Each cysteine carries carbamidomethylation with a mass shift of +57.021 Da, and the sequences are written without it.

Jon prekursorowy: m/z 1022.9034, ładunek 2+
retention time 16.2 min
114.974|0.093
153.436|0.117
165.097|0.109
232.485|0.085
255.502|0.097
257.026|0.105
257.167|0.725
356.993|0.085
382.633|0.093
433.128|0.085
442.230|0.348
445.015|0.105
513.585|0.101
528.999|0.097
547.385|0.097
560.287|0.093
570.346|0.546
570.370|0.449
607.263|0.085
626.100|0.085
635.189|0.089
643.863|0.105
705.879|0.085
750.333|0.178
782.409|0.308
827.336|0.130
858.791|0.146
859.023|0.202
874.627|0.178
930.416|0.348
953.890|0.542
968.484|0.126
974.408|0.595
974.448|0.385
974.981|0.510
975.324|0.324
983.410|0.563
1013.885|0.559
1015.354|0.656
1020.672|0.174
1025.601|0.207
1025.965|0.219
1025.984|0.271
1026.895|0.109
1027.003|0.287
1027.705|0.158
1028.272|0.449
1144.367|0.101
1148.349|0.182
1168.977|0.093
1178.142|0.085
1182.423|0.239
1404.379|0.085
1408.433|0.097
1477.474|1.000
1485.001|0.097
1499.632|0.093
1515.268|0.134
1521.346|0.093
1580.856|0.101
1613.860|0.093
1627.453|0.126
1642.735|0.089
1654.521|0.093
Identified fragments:
  442.230 b4
  782.409 b7
  968.484 b9
  1013.885 p-H2O(2+)
  1148.349 y7
Best candidate: ALEQKPDDAQY(+79.97)Y(+79.97)CQR
P(correct): 0.90
Modified residues: phosphorylation on Y11 and phosphorylation on Y12
Explained intensity: 11%
Bonds covered: 4 of 14
Organism: Homo sapiens
Observed mass: 2043.792 Da
Stretches of unproven order: A1-Q4, K5-D7, Q10-R15

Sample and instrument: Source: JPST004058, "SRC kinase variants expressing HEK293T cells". Organism: Homo sapiens. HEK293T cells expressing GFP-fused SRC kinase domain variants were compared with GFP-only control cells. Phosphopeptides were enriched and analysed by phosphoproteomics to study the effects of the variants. Sample details: strain: HEK293T; material: cell lysate; extract: TiO2 phosphopeptide enrichment. The protease used was trypsin.